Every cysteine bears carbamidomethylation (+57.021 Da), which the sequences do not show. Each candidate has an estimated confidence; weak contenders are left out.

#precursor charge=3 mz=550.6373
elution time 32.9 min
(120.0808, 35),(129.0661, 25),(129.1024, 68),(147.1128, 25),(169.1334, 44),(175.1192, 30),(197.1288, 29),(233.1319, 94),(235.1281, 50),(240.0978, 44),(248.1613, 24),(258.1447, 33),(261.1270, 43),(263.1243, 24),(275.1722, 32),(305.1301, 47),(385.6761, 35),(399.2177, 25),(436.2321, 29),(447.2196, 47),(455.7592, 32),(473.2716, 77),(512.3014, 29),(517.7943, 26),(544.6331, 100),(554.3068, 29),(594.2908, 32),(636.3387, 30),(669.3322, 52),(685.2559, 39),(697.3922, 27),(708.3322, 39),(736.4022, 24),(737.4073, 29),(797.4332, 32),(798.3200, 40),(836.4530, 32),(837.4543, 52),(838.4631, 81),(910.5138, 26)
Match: QQEQLLLKDHLER
Reliability: confident, 99%
Chemical formula: C71H120N22O23
Calculated mass: 1648.8897 Da
Matched intensity: 28%
Bond coverage: 7 of 12
From protein: C3/C5 convertase (LOC127363596, A0A8C4EH92)
Position in protein: 622-634
Species: Dicentrarchus labrax
Measured neutral mass: 1648.890 Da
Annotation: 175.1192 = y1; 240.0978 = b2-NH3; 399.2177 = y6++; 455.7592 = y7++; 512.3014 = y8++; 544.6331 = precursor-H2O+++; 554.3068 = y4; 669.3322 = y5; 697.3922 = y11++; 797.4332 = y6; 836.4530 = b7-NH3; 910.5138 = y7
Another precursor seems to contribute: ANAHCMLM[Oxidation]NFGDQK, 3+, precursor 551.57. Ions: 147.1128 = y1; 275.1722 = y2; 447.2196 = y4; 594.2908 = y5; 685.2559 = b6; 708.3322 = y6

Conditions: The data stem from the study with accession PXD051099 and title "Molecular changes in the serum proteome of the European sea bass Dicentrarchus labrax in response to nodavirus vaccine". Organism: Dicentrarchus labrax. The sample: material: blood serum. Peptides were generated by digestion with trypsin. Acquired on Orbitrap Exploris 480.